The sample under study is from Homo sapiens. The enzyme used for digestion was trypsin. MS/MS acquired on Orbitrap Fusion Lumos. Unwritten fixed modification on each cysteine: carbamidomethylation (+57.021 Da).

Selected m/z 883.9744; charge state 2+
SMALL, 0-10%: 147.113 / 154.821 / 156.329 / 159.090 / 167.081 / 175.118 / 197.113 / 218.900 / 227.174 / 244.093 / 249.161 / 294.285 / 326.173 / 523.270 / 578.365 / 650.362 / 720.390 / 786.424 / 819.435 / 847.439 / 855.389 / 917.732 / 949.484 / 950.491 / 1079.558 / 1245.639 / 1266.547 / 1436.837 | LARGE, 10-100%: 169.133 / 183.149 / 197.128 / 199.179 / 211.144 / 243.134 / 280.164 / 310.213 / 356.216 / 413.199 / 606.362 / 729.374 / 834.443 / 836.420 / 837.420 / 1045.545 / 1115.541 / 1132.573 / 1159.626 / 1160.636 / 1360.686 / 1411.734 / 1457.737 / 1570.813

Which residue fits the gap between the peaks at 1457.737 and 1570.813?
The peaks are 113.076 apart, matching leucine or isoleucine (L/I) with residue mass 113.084.

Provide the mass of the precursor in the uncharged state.
(m/z − 1.00728) × 2 = 1765.934 Da.

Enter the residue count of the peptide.
Residue count: 17.

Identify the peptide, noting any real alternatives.
VPLPS(+27.99)LSPTMQAGTIAR
Assignment confidence: 0.90
Next best: none found

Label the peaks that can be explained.
169.133  a2
175.118  y1
183.149  internal PL-28
197.128  b2
211.144  internal PL
310.213  b3
326.173  internal LPS(+27.99)
413.199  internal PS(+27.99)LS
523.270  y10^2+
729.374  y14^2+
834.443  y16^2+
847.439  y8
1045.545  y10
1115.541  y11-17
1132.573  y11
1245.639  y12
1360.686  y13
1457.737  y14
1570.813  y15

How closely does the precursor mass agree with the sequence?
m/z calculated: 883.9771. Resulting error: -3.1 ppm.